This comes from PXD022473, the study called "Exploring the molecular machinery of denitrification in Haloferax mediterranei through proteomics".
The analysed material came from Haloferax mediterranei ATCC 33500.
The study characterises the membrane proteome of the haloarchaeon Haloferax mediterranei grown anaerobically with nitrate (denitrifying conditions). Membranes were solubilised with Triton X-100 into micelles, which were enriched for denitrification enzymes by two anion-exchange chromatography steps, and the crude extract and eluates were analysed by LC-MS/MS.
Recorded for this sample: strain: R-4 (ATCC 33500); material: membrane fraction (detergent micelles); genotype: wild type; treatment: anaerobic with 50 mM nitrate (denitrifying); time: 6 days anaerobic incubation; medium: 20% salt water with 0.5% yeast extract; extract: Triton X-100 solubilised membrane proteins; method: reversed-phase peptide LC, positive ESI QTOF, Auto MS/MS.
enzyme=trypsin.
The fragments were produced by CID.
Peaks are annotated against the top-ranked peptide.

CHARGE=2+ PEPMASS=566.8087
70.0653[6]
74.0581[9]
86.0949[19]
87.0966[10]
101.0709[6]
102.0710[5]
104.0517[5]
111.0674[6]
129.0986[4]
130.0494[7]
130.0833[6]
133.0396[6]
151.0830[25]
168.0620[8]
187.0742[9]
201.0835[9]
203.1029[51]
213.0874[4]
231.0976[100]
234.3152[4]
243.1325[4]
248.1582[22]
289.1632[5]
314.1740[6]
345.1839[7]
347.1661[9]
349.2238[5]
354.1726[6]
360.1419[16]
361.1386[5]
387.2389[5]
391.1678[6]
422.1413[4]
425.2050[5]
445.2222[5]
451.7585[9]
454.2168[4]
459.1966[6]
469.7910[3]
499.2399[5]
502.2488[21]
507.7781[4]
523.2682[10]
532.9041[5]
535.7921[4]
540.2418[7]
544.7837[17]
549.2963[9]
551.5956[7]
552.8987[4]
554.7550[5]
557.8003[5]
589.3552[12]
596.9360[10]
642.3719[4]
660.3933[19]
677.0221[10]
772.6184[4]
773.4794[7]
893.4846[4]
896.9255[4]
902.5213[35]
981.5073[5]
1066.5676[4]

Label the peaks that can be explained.
248.16: y2 +TK
589.36: y5 +EIV
660.39: y6 +A
773.48: y7 +L
387.24: y7^2+
902.52: y8 +E
451.76: y8^2+
231.10: b2 +TE
360.14: b3 +E
642.37: y6-18
507.78: y9-17^2+
213.09: b2-18
203.10: a2
557.80: precursor-18^2+
243.13: internal EL
314.17: internal ELA
86.09: L/I immonium

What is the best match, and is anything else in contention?
TEELAEIVTK, confident

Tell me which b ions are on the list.
b2 and b3.